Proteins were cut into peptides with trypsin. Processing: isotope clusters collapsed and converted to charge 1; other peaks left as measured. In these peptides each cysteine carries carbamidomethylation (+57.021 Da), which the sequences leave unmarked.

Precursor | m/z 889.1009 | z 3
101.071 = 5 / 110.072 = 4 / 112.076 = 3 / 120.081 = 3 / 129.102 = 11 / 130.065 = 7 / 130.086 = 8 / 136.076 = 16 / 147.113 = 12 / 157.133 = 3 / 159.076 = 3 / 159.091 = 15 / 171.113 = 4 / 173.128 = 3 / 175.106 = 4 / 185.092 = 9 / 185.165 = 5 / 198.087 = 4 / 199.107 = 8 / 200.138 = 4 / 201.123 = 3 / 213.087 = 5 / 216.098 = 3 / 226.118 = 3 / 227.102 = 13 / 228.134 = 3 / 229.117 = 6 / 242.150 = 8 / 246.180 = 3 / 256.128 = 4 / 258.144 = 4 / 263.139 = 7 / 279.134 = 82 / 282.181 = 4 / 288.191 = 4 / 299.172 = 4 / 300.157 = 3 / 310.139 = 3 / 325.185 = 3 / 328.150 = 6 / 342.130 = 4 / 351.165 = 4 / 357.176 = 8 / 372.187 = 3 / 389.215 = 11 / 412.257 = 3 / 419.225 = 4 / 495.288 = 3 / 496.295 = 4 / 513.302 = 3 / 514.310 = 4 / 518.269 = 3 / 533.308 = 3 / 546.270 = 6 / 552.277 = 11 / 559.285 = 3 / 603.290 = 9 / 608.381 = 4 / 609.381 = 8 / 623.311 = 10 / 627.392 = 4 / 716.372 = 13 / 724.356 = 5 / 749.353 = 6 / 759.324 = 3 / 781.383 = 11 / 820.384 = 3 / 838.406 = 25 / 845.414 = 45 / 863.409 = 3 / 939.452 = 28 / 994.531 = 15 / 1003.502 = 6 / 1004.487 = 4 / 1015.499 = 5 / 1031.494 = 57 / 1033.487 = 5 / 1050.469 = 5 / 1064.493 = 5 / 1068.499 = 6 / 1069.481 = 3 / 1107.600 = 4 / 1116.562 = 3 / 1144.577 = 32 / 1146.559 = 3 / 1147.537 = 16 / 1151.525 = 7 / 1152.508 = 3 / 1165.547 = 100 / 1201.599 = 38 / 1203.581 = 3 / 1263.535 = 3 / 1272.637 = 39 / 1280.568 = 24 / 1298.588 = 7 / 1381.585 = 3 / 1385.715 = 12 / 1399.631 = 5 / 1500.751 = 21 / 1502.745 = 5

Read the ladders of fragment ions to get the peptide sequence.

Precursor m/z = 889.1009, charge = 3+, neutral mass = 2664.281 Da.

The y-ion series, read from the C-terminus, with a start of 19.018 (water plus a proton):
y1 147.113: +128.095 = K
y3 389.215: +242.102 = possibly N + Q (order not shown)
y4 552.277: +163.062 = Y
y5 623.311: +71.034 = A
y6 724.356: +101.045 = T
y7 781.383: +57.027 = G
y8 838.406: +57.023 = G
y9 939.452: +101.046 = T
y10 1068.499: +129.047 = E
y11 1165.547: +97.048 = P
y12 1280.568: +115.021 = D
Gap between the last y ion and the whole peptide (MH+): 1384.72 = a stretch of undetermined residues

b series, read from the N-terminus, starting from a proton (1.007):
b2 213.087: +212.080 = possibly D + P (order not shown)
b3 310.139: +97.052 = P
b5 546.270: +236.131 = possibly H + V (order not shown)
b6 603.290: +57.020 = G
b7 716.372: +113.082 = L/I
b8 845.414: +129.042 = E
b9 1031.494: +186.080 = W
b10 1144.577: +113.083 = L/I
b11 1201.599: +57.022 = G
b12 1272.637: +71.038 = A
b13 1385.715: +113.078 = L/I
b14 1500.751: +115.036 = D

Partial sequence: <gap 212.080>P<gap 236.131>GLEWLGALDPETGGTAY<gap 242.102>K. I and L are not distinguished.

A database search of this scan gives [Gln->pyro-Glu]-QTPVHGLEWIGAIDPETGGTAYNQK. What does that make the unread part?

The gap of 212.080 is [Gln->pyro-Glu]-QT, calculated 212.080.
The gap of 236.131 is VH, calculated 236.127.
The gap of 242.102 is NQ, calculated 242.102.
The whole peptide comes to 2664.282 Da, against 2664.281 measured.

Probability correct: 0.99
What each peak is:
imm(Q)	101.071
imm(H)	110.072
y1-H2O	129.102
y1-NH3	130.086
imm(Y)	136.076
y1	147.113
int(TG)	159.076
imm(W)	159.091
int(GL)	171.113
a2	185.092
int(TGG-H2O)	198.087
int(TP)	199.107
int(ID-CO)	201.123
b2	213.087
int(TGG)	216.098
int(PE)	227.102
int(ID)	229.117
int(IGA)	242.150
y2-NH3	258.144
int(GLE)	300.157
b3	310.139
int(PET)	328.150
int(DPE)	342.130
int(GAID)	357.176
y3-NH3	372.187
y3	389.215
a5	518.269
b5	546.270
y4	552.277
b6	603.290
y5	623.311
b7	716.372
y6	724.356
y7	781.383
y8	838.406
b8	845.414
y9	939.452
a9	1003.502
b9	1031.494
y10	1068.499
b10	1144.577
y11-H2O	1147.537
y11	1165.547
b11	1201.599
b12	1272.637
y12	1280.568
b13	1385.715
b14	1500.751